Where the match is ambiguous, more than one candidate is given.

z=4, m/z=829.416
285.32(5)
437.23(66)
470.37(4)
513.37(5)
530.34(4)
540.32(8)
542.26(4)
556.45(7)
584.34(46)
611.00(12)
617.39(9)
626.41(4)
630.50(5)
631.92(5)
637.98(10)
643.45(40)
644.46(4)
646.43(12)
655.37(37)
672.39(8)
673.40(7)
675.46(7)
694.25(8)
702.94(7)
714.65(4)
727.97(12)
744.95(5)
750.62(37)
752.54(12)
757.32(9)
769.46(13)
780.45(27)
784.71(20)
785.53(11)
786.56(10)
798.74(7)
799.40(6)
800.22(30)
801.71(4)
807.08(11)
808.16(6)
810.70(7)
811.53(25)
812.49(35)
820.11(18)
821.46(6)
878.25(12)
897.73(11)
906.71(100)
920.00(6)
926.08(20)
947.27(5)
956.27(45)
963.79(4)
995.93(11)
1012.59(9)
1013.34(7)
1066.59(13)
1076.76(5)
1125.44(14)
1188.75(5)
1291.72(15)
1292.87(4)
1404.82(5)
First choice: MPTPLPEGNEPGALVGSVNPVGDKKGEGSATTAH [good, 90%]
Modifications: none
Elemental formula: C141H228N40O50S
Calculated monoisotopic mass: 3313.6249 Da
Matched intensity: 39%
Protein: Lon protease (lon, A0A1E7YVH2)
Protein positions: 784-817
Order taken from the database: M1-T3, P4-L5, P6-E10, S17-N19, P20-H34
Fragment annotation:
b5	540.32
b12++	611.00
y7-H2O	626.41
y20+++	637.98
b13++	646.43
y21+++	675.46
y15++	727.97
y24+++	750.62
b15++	752.54
y18++	878.25
y19++	906.71
y29+++	926.08
y20++	956.27
y31+++	995.93
y21++	1012.59
b10	1066.59
y23++	1076.76
y24++	1125.44
b13	1291.72
b13 isotope	1292.87
b14	1404.82

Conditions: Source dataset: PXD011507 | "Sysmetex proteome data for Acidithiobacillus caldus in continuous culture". Sampled organism(s): Acidithiobacillus caldus. Cleavage enzyme: trypsin. These are CID spectra acquired on LTQ Orbitrap Elite. Fragment masses are of low resolution, good to about 0.5 m/z.